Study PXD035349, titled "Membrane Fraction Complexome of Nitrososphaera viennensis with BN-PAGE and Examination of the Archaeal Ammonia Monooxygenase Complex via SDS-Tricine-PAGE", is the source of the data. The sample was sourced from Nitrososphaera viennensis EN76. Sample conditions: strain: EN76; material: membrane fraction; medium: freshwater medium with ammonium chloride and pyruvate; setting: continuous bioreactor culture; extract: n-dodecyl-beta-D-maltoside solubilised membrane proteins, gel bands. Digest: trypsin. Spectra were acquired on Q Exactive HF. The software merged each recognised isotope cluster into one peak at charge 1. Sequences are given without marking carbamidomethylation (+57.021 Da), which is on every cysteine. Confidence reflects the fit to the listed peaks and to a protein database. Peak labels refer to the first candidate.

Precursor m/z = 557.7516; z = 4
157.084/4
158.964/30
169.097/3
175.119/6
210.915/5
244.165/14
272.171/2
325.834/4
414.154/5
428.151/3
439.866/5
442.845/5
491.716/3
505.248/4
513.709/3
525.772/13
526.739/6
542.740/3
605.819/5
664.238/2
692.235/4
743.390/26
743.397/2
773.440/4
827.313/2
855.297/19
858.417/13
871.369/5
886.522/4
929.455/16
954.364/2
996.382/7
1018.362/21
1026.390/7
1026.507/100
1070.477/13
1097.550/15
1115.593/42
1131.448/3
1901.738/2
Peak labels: {"y1 +R": 175.12, "y2 +P": 272.17, "y7": 743.39, "y8 +D": 858.42, "y9 +A": 929.46, "y10 +P": 1026.51, "y11 +A": 1097.55, "y12 2+ +L": 605.82, "b5": 692.24, "b6 +Y": 855.30, "b6 2+": 428.15, "b7 +Y": 1018.36, "b8 +L": 1131.45, "y10-NH3 2+": 505.25, "b7-CH4SO": 954.36, "a5": 664.24, "AP internal": 169.10}
Peptide: M[Oxidation]EDHYYYLAPADGGNSRPR
Certainty: 98%
Mods: oxidation on M1
Monoisotopic mass: 2226.9753 Da
From protein: Putative glycosyltransferase family 2 (NVIE_011320, A0A060HIL1)
Position in protein: 45-63